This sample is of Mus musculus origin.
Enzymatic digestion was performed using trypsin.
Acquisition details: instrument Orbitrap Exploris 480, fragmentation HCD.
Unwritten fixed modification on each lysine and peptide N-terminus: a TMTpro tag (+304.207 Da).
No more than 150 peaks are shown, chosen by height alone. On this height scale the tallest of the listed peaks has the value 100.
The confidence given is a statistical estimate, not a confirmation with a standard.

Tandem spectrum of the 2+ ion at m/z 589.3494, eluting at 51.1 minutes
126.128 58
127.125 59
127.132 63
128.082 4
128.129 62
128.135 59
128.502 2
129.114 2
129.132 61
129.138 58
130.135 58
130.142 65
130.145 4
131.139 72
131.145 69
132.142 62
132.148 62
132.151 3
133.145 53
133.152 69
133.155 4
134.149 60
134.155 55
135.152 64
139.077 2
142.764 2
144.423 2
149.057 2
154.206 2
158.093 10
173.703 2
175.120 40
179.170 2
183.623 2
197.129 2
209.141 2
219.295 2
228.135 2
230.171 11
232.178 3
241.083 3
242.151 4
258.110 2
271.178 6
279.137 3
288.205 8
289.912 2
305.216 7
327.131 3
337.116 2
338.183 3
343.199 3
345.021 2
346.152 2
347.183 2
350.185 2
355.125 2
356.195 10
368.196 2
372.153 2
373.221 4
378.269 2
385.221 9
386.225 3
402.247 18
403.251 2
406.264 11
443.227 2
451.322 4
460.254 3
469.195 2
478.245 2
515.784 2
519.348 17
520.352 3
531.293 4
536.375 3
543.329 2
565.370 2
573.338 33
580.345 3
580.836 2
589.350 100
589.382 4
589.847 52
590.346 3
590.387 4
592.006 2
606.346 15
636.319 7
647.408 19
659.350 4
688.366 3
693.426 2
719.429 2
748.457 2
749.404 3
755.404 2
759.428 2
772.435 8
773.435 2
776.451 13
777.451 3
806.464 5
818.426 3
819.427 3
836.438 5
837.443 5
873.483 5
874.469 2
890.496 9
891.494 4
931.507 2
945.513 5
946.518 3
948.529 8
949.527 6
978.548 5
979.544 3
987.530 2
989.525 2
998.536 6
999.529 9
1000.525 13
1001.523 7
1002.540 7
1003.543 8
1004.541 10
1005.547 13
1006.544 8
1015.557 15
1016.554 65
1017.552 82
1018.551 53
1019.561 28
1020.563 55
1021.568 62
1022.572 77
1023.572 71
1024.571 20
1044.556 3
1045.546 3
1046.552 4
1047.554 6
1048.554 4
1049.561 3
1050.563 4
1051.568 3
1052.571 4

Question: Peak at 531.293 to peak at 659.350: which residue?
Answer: They sit 128.057 apart, and that matches glutamine (Q) (residue mass 128.059).

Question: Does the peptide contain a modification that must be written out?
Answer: Negative.

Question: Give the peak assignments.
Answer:
- tag reporter, 126.13
- tag reporter, 127.13
- tag reporter, 127.13
- tag reporter, 128.13
- tag reporter, 128.14
- imm R, 129.11
- tag reporter, 129.13
- tag reporter, 129.14
- tag reporter, 130.14
- tag reporter, 130.14
- tag reporter, 130.15
- tag reporter, 131.14
- tag reporter, 131.15
- tag reporter, 132.14
- tag reporter, 132.15
- tag reporter, 132.15
- tag reporter, 133.15
- tag reporter, 133.15
- tag reporter, 133.16
- tag reporter, 134.15
- tag reporter, 134.16
- tag reporter, 135.15
- y1-NH3, 158.09
- y1, 175.12
- y2-NH3, 271.18
- y2, 288.21
- intact tag, 305.22
- int. QEN, 372.15
- a1, 378.27
- y3-NH3, 385.22
- y3-NH3 13C, 386.23
- y3, 402.25
- y3 13C, 403.25
- b1, 406.26
- b2, 519.35
- b2 13C, 520.35
- y4, 531.29
- prec-H2O^2+, 580.35
- prec-NH3^2+, 580.84
- prec^2+, 589.35
- prec^2+ 13C, 589.85
- prec^2+ 13C2, 590.35
- b3, 647.41
- y5, 659.35
- a4, 748.46
- y6-NH3, 755.40
- b4-NH3, 759.43
- y6, 772.44
- y6 13C, 773.44
- b4, 776.45
- b4 13C, 777.45
- b5, 890.50
- b5 13C, 891.49

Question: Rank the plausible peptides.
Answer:
#1 TLQENLR, firm